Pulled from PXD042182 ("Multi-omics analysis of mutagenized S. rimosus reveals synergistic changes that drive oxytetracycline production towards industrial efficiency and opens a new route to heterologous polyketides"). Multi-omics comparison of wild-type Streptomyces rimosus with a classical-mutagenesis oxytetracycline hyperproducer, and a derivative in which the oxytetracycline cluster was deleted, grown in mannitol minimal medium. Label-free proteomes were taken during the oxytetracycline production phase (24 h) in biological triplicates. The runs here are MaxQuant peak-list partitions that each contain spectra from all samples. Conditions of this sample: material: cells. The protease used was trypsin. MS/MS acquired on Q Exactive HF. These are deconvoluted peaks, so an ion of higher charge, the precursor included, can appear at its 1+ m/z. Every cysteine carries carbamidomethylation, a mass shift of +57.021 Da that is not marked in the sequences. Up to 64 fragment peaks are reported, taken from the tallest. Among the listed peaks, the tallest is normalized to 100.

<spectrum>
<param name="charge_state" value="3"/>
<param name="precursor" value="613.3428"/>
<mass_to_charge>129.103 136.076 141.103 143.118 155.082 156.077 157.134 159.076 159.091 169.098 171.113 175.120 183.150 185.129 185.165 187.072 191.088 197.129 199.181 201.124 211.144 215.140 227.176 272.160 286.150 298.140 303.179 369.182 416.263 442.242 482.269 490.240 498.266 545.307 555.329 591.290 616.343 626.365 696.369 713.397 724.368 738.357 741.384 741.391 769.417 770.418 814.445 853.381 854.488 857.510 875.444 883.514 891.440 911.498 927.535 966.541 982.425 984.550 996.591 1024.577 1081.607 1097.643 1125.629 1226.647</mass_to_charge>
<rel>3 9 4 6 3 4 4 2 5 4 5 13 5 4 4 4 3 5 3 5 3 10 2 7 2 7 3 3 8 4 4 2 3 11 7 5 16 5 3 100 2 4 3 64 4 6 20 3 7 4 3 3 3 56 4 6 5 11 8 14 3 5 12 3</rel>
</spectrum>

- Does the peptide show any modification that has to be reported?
  The answer is no.

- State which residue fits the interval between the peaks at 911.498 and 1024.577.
  Spacing 113.079 -> leucine or isoleucine (L/I), residue mass 113.084.

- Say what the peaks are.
  PA-CO internal	141.103
IG-CO internal	143.118
LA-CO internal	157.134
GE-CO internal	159.076
PA internal	169.098
IG internal	171.113
y1	175.120
LA internal	185.129
GE internal	187.072
LT-H2O internal	197.129
LT internal	215.140
GLT internal	272.160
y3-NH3	286.150
PAE internal	298.140
y3	303.179
y4	416.263
b4	442.242
y5	545.307
b5	555.329
y6	616.343
b6	626.365
y7-NH3	696.369
y7	713.397
b7-NH3	724.368
b7	741.391
y8	814.445
b9	911.498
y9	927.535
y10-H2O	966.541
y10	984.550
a10	996.591
b10	1024.577
y11	1097.643
b11	1125.629

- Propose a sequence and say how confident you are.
  1. RGEVLADIGLTPAEIAGR (prob. 99%)

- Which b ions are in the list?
  b4, b5, b6, b7, b9, b10 and b11.

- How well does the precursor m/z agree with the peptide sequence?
  Error in ppm: +0.4 (calculated m/z 613.3425).

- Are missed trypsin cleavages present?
  It contains 1, located after R1.

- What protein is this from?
  1-deoxy-D-xylulose-5-phosphate synthase (dxs1, A0ABY3YZF5), residues 597 to 614.